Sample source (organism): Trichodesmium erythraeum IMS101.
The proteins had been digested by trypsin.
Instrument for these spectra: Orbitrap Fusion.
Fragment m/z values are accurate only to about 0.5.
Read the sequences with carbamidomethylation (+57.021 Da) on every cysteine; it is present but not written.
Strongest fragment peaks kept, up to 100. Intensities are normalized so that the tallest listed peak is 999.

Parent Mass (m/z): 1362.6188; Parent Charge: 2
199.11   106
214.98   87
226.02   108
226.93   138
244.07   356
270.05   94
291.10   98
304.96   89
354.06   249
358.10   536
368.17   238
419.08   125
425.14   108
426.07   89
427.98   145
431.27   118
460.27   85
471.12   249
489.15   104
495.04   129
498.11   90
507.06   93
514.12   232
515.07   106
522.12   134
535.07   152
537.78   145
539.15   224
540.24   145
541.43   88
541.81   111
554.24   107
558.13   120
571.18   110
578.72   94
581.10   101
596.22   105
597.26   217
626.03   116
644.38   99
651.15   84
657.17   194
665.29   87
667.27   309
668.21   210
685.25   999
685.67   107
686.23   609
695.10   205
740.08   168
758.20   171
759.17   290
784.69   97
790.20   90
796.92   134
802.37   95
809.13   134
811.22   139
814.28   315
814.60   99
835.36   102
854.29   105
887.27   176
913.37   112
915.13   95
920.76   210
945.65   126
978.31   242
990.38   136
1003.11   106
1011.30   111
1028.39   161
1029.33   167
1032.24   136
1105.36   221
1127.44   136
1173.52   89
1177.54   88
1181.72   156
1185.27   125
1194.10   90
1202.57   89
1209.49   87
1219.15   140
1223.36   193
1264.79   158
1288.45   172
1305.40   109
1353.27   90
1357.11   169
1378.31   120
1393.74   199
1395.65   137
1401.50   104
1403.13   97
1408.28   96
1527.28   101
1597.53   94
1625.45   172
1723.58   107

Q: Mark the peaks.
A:
460.27,y_4
685.25,y_6 +PQ
814.28,y_7 +E
913.37,y_8 +V
1028.39,y_9 +D
1127.44,y_10 +V
244.07,b_2 +NE
358.10,b_3 +N
471.12,b_4 +I
558.13,b_5 +S
887.27,b_8 +DTL
1597.53,b_14
571.18,y_5-NH3
667.27,y_6-H2O
226.02,b_2-H2O
226.93,b_2-NH3

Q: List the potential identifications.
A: NENISDTLDPGDYYVDVEPQNQAK (confidence 0.99)

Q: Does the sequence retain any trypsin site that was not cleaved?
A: Zero.

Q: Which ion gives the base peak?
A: The peak at m/z 685.25 is assigned to y_6, which represents the last 6 residues (PQNQAK), charge 1+.

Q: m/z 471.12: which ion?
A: The ion b_4 accounts for m/z 471.12: the first 4 residues (NENI), charge 1+.

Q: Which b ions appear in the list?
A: b2, b3, b4, b5, b8 and b14.